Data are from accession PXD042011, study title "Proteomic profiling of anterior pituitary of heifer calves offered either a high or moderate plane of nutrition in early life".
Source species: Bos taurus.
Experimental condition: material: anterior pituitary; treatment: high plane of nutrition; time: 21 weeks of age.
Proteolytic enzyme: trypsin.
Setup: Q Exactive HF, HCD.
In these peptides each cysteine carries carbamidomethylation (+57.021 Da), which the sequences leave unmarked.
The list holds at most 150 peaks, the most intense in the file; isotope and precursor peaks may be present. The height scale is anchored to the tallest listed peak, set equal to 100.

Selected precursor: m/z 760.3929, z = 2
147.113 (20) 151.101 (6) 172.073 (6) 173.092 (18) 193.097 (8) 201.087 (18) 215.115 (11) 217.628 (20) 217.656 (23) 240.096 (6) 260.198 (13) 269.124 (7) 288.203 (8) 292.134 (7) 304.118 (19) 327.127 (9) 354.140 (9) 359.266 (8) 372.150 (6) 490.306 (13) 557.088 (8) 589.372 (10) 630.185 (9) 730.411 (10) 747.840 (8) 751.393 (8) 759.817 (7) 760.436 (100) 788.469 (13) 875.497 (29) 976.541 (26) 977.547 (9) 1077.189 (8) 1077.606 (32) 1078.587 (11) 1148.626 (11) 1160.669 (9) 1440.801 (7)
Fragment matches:
147.113  y1 +K
260.198  y2 +I
359.266  y3 +V
490.306  y4 +M
589.372  y5 +V
788.469  y7 +AQ
875.497  y8 +S
976.541  y9 +T
1077.606  y10 +T
1148.626  y11 +A
201.087  b2 +AE
372.150  b5 +GGG
240.096  b3-18
354.140  b5-18
173.092  a2
751.393  p-18^2+
172.073  GGG internal
977.547  y9 13C
Interpretation: AEGGGATTSAQVMVIK
Conf.: very strong
Modifications: none
Elemental formula: C63H110N18O23S
Calculated monoisotopic mass: 1518.7712 Da
Mass error: +0.0 ppm
Matched intensity: 47%
Species: Bos taurus
Measured neutral mass: 1518.771 Da
Order taken from the database: A1-E2, A10-Q11